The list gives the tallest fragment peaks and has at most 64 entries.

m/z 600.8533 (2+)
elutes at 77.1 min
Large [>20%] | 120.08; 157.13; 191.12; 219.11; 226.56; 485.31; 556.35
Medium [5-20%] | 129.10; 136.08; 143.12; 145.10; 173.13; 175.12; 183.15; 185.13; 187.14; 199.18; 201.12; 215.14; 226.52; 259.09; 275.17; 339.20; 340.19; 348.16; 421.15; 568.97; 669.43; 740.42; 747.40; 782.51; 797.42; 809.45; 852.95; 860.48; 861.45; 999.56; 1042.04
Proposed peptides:
1. AFEALLAPLQK (0.99)
Mods: none
Molecular formula: C57H93N13O15
Monoisotopic mass: 1199.6914 Da
Share of listed intensity explained: 41%
Backbone bonds with an ion: 7 of 10
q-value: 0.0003
From protein: Adenylyl cyclase-associated protein (FOMPIDRAFT_1110430, S8ETS5)
Position in protein: 135-145
Measured neutral mass: 1199.692 Da
Fragment matches:
immonium F: 120.08
y1-H2O: 129.10
a2: 191.12
b2: 219.11
y2: 275.17
PLQ internal: 339.20
b3: 348.16
y4: 485.31
y5: 556.35
y6: 669.43
y7: 782.51

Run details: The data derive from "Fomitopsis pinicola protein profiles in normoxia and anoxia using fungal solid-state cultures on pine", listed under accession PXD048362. The sample was prepared from Fomitopsis pinicola. Proteins were digested with trypsin. For these measurements the instrument was Orbitrap Exploris 480.